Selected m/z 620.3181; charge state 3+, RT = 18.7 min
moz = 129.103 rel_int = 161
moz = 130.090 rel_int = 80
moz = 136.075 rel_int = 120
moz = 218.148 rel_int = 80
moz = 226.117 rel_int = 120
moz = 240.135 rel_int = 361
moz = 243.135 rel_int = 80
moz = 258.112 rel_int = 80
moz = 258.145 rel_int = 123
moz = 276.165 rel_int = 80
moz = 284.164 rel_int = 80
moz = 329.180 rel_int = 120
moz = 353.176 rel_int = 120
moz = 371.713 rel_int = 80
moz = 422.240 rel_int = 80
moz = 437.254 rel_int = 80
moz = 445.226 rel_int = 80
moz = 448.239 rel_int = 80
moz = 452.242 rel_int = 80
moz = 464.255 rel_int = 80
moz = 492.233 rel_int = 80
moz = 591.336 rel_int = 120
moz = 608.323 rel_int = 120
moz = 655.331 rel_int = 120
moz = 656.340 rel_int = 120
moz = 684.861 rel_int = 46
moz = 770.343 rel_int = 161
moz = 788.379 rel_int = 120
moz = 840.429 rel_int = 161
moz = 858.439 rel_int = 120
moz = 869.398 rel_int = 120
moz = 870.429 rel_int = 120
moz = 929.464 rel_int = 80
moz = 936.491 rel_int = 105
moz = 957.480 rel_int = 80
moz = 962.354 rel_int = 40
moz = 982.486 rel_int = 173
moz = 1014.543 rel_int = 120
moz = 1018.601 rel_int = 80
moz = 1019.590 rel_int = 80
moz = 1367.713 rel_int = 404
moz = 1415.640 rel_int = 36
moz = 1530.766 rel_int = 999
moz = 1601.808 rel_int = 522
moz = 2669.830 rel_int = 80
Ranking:
#1 GSLAYGEYTEKTVEIAK	0.90
Modified residues: none
Monoisotopic mass: 1857.9360 Da
Mass error: -1.9 ppm
Matched intensity: 48%
Cleavages seen: 5 of 16
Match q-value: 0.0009
Observed mass: 1857.932 Da
Residues the ladder does not order: G1-L3, G6-E7, Y8-I15, A16-K17
Fragment annotation: 129.10 -> y1-H2O, 136.08 -> imm(Y), 218.15 -> y2, 240.14 -> b3-H2O, 243.14 -> int. EI, 258.15 -> b3, 329.18 -> b4, 591.34 -> y10++, 1367.71 -> y12, 1530.77 -> y13, 1601.81 -> y14

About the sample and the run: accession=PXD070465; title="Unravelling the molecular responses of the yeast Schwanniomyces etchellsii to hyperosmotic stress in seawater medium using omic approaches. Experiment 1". Schwanniomyces etchellsii was grown in freshwater-based (YPD) or seawater-based (SW-YPD) medium and sampled at different growth stages. Proteomes were compared to find molecular features behind its halotolerance. Experimental condition: organism: Schwanniomyces etchellsii; strain: CECT 11406; material: yeast cells. Digestion of the proteins employed trypsin. Instrument for these spectra: TripleTOF 6600+.